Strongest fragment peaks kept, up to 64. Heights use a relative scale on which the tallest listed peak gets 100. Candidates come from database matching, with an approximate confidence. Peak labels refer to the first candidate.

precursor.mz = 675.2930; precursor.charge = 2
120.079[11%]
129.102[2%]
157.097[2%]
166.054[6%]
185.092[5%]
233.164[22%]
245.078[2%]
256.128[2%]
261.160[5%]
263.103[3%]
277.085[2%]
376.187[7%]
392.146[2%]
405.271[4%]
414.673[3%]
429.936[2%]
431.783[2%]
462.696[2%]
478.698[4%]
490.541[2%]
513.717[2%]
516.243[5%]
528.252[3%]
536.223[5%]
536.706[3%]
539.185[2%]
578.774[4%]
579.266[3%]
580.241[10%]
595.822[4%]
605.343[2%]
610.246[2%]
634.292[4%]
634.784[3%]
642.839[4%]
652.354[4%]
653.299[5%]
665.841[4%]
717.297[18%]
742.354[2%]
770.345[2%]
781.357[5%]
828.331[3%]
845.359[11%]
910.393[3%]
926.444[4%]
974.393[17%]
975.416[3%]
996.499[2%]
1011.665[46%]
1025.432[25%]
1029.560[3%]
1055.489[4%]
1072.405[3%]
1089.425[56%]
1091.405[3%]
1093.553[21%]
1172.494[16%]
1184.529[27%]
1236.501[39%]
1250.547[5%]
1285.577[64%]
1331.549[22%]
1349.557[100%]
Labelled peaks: 166.05 = y1; 580.24 = y4; 717.30 = y5; 845.36 = y6; 974.39 = y7; 1089.43 = y8; 1236.50 = y9; 261.16 = b2; 376.19 = b3; 770.35 = b6; 926.44 = b7; 1055.49 = b8; 528.25 = b8++; 1184.53 = b9; 277.09 = y2-H2O; 516.24 = y4-CH4SO; 653.30 = y5-CH4SO; 781.36 = y6-CH4SO; 828.33 = y6-NH3; 414.67 = y6-NH3++; 478.70 = y7-H2O++; 1025.43 = y8-CH4SO; 1072.41 = y8-NH3; 536.71 = y8-NH3++; 1172.49 = y9-CH4SO; 610.25 = y9-NH3++; 233.16 = a2; 742.35 = a6; 392.15 = internal FDE; 120.08 = imm. F
Sequences that fit:
1. LFDEQHREEM(ox): 99%
Mods: oxidation on M10; Matched intensity: 49%; Bonds covered: 9 of 9; Organism: Homo sapiens; Observed mass: 1348.571 Da

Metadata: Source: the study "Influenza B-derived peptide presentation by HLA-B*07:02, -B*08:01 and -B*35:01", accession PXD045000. The sample material stems from Homo sapiens. Conditions of this sample: strain: C1R.B*07:02; material: B-lymphoblastoid cells; genotype: transfected with HLA-B*07:02; treatment: uninfected; extract: HLA class I peptides immunopurified with W6/32 antibody; fraction: pool 3. Digestion protocol: none (no protease). The instrument used was Q Exactive.